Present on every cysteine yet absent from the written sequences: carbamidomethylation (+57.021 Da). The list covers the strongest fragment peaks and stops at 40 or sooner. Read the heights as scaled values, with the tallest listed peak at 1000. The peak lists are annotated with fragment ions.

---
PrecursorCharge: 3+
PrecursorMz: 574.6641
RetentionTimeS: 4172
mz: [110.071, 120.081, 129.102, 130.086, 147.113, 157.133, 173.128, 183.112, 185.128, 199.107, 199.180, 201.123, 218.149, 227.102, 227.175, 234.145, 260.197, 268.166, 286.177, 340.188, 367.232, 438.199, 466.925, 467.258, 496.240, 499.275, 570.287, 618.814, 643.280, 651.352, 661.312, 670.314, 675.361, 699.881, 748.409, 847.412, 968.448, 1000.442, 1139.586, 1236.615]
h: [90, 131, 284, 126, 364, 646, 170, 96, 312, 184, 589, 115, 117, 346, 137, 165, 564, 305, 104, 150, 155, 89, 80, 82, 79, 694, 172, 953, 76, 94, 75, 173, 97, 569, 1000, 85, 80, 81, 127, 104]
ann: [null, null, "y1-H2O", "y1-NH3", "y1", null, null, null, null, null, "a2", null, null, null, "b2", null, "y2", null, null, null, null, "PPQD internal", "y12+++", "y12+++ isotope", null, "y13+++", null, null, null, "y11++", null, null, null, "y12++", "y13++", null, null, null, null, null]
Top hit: LIPPQDILRDVSDLK, 0.90
Modified residues: none
Chemical formula: C77H132N20O24
Calculated monoisotopic mass: 1720.9723 Da
Precursor mass error: -1.1 ppm
Share of listed intensity explained: 47%
Backbone bonds with an ion: 5 of 14
Neutral mass: 1720.970 Da

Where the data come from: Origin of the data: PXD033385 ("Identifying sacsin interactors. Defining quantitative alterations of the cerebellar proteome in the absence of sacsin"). The study covers Homo sapiens and Mus musculus. The sample: strain: C57BL/6; material: cerebellum; genotype: wild type; extract: whole tissue lysate (8 M urea); method: Orbitrap Exploris 480. The protease here was trypsin. Fragmentation used: HCD.